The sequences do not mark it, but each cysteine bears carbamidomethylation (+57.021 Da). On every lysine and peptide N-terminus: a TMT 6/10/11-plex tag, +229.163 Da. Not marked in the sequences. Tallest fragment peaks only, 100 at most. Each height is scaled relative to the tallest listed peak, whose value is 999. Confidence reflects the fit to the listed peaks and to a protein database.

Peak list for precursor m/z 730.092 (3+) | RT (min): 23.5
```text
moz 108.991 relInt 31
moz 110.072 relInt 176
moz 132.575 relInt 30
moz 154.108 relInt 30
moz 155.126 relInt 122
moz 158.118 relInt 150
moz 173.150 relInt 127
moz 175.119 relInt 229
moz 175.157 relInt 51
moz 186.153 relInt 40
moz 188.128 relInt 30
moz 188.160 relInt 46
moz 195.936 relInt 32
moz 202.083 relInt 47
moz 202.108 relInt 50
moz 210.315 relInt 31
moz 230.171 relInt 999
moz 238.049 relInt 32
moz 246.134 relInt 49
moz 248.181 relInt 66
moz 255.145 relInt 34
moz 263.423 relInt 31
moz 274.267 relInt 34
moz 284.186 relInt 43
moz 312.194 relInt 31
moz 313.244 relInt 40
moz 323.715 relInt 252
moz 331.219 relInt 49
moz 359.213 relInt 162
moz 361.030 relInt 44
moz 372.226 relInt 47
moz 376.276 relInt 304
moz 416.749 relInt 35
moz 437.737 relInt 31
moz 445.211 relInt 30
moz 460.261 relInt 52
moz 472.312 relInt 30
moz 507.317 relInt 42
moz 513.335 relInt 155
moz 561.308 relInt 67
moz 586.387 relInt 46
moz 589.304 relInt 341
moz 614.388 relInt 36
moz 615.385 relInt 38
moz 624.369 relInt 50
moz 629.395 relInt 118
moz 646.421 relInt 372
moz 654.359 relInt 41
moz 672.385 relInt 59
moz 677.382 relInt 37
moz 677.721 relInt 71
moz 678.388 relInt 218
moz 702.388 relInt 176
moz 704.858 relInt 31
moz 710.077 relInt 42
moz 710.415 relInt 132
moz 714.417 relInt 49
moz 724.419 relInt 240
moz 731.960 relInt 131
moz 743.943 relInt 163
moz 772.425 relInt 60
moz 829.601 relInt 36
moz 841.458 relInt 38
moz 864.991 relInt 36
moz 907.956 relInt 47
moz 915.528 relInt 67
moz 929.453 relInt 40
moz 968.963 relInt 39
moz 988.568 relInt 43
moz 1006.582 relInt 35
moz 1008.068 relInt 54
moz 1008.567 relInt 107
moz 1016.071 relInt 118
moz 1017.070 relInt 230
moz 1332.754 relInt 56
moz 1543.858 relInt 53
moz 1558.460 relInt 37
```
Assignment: ETELPAKEADKNR [almost certain, 99%]
Modifications: only the fixed ones
Calculated monoisotopic mass: 2187.2468 Da
Intensity explained: 47%
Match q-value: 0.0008
Protein match: Plectin (Plec, Q9QXS1)
Taxon: Mus musculus
Measured neutral mass: 2187.254 Da
Peak annotations:
  175.12 y1+
  230.17 tag ion
  323.72 y3++
  331.22 a1+
  359.21 b1+
  372.23 y4-H2O++
  416.75 y5++
  460.26 b2+
  561.31 a3+
  589.30 b3+
  629.40 y3-NH3+
  646.42 y3+
  702.39 b4+
  714.42 b9++
  724.42 parent-NH3+++
  743.94 y9++
  841.46 int PAKEAD
  915.53 y12++

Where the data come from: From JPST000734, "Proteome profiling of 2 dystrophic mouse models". The biological source of the sample is Mus musculus. Conditions of this sample: strain: C57BL/6 background; material: tibialis anterior muscle; health: mixed: healthy and Duchenne muscular dystrophy models; time: 16 weeks of age; multiplexed genotypes: wild type, mdx, mdx52 (3 mice each); fraction: IEF fraction 71. Protein digestion was performed with trypsin. Spectra were recorded on Q Exactive using HCD fragmentation.